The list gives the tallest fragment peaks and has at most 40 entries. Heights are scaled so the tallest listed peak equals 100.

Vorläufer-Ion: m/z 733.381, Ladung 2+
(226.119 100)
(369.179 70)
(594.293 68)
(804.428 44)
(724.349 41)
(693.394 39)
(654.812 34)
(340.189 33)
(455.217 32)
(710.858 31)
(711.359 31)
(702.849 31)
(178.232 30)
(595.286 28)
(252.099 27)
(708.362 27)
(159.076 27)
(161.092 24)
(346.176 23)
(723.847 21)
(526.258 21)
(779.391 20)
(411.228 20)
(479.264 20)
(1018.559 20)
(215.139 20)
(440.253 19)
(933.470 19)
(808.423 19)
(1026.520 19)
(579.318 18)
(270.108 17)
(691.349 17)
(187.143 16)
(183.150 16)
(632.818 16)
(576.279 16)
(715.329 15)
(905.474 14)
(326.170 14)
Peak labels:
161.092  y2 +AA
1026.520  y11
215.139  b2 +IT
440.253  b4 +PQ
693.394  b7 +PGV
808.423  b8 +D
905.474  b9 +P
1018.559  b10 +I
187.143  a2
Call: ITPQPGVDPIEASAA [99%]
PTMs: none | Bonds covered: 7 of 14 | Precursor neutral mass: 1464.747 Da | Termini: one end was not made by the enzyme

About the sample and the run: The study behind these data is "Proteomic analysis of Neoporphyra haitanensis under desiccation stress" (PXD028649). The origin of the sample is Pyropia haitanensis. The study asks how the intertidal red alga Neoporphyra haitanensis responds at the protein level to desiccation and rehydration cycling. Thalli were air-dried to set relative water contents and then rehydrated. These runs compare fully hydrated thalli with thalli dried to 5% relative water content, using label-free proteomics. Freeze-dried thalli lysed in SDT buffer, acetone-precipitated, trypsin-digested, desalted; peptides fractionated and analysed by nano-LC (Easy-nLC 1200, PepMap C18) MS/MS on an Orbitrap Fusion Lumos; label-free quantification. Conditions of this sample: material: thalli; treatment: desiccation to 5% relative water content. Proteolysis: trypsin. Peptides were fragmented with HCD and the spectra were recorded on Orbitrap Fusion Lumos.